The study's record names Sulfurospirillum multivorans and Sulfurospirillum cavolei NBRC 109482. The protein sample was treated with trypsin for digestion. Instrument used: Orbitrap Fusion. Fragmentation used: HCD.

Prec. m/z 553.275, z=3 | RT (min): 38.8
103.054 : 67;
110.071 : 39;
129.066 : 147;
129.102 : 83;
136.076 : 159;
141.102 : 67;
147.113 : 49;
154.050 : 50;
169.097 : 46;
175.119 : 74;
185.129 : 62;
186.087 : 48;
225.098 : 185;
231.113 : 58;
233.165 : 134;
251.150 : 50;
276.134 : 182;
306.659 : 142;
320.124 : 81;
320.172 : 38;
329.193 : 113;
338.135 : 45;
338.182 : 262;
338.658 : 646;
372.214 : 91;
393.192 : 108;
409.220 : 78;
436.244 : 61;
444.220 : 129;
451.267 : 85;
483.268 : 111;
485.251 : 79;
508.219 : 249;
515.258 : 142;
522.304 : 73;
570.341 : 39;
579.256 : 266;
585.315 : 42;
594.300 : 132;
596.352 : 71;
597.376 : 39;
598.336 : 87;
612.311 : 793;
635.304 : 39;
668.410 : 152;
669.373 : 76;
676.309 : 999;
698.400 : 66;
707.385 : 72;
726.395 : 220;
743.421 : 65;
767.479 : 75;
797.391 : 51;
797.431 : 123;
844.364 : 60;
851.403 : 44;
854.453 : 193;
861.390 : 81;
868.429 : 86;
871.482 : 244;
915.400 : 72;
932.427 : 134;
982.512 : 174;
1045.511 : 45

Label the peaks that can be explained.
110.071	Imm-H
129.066	b2
141.102	int. PA-CO
169.097	int. PA
175.119	y1
185.129	int. IA
186.087	int. GQ
225.098	int. SH
251.150	int. HI
276.134	b3
306.659	y6-CH4SO(2+)
320.172	int. ISH-H2O
329.193	y3-CH4SO
338.182	int. ISH
338.658	y6(2+)
393.192	y3
409.220	int. SHIA
444.220	y4-CH4SO
451.267	int. ISHI
485.251	int. FISH
508.219	y4
515.258	y5-CH4SO
579.256	y5
612.311	y6-CH4SO
635.304	y12(2+)
676.309	y6
698.400	a7
726.395	b7
797.391	y8-CH4SO
797.431	b8
844.364	y8-NH3
854.453	b9
861.390	y8
868.429	y9-CH4SO
915.400	y9-NH3
932.427	y9
982.512	b10
1045.511	y10

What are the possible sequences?
- GAFISHIAGQPADM[Oxidation]AR: 99%
Likely also present: SSYVASLLHK (2+, m/z 552.81): y1 147.113, b3 338.135, y5 597.376, y6 668.410, y7 767.479